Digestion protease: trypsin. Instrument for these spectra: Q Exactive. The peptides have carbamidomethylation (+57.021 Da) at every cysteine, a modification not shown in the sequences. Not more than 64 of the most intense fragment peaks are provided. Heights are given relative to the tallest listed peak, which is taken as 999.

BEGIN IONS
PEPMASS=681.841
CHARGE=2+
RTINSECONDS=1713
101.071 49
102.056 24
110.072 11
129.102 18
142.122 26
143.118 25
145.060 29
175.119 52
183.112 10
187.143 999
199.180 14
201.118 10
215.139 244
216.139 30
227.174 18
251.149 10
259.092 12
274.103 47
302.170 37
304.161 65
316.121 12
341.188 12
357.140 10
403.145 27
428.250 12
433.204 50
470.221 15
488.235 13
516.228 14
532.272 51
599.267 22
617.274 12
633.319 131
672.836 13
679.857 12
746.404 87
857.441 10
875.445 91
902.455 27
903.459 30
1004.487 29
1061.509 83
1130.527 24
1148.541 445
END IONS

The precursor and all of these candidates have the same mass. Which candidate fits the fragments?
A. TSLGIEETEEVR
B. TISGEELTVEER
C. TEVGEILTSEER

Select B (TISGEELTVEER). b and y ions matched: 6 for A, 14 for B and 4 for C.

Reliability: near certain, 99%
Peak identities:
  102.056 E immonium
  145.060 internal-SG
  175.119 y1
  187.143 a2
  215.139 b2
  259.092 internal-EE
  274.103 internal-SGE
  302.170 b3
  304.161 y2
  403.145 internal-SGEE
  433.204 y3
  470.221 b5-18
  488.235 b5
  532.272 y4
  599.267 b6-18
  617.274 b6
  633.319 y5
  672.836 p-18(2+)
  746.404 y6
  857.441 y7-18
  875.445 y7
  1004.487 y8
  1061.509 y9
  1130.527 y10-18
  1148.541 y10